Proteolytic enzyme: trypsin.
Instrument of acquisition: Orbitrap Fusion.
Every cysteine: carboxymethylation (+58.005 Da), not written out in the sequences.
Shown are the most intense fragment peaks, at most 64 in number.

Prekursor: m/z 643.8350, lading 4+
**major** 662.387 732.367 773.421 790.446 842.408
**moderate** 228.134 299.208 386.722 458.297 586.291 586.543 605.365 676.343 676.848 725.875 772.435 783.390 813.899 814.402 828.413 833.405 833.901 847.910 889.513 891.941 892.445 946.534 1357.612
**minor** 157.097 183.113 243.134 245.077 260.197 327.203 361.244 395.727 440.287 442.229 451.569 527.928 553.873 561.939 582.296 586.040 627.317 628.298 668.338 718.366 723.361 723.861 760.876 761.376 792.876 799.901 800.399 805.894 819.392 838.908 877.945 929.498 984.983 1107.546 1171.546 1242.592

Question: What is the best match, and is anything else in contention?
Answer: VGAVDADKHQSLGGQYGVQGFPTIK (99%)

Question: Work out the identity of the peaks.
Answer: 157.097 (b2), 228.134 (b3), 260.197 (y2), 299.208 (a4), 327.203 (b4), 361.244 (y3), 386.722 (y7-H2O^2), 395.727 (y7^2), 440.287 (y4-H2O), 442.229 (b5), 458.297 (y4), 561.939 (b17^3), 605.365 (y5), 628.298 (b7), 662.387 (y6), 668.338 (b14^2), 723.361 (b15-H2O^2), 723.861 (b15-H2O^2 iso1), 732.367 (b15^2), 772.435 (y7-H2O), 773.421 (y7-NH3), 790.446 (y7), 813.899 (b16^2), 814.402 (b16^2 iso1), 833.405 (b17-H2O^2), 833.901 (b17-NH3^2), 842.408 (b17^2), 889.513 (y8), 891.941 (b18^2), 892.445 (b18^2 iso1), 946.534 (y9)

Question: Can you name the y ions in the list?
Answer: y2, y3, y4, y5, y6, y7, y8 and y9.

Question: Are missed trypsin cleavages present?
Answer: No cut occurred after K8, so the count is 1.

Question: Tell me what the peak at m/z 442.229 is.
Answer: Ion b5 is the peak at m/z 442.229: the first 5 residues (VGAVD), charge 1+.

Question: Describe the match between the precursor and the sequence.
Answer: Theoretical m/z 643.8343; mass error +1.1 ppm.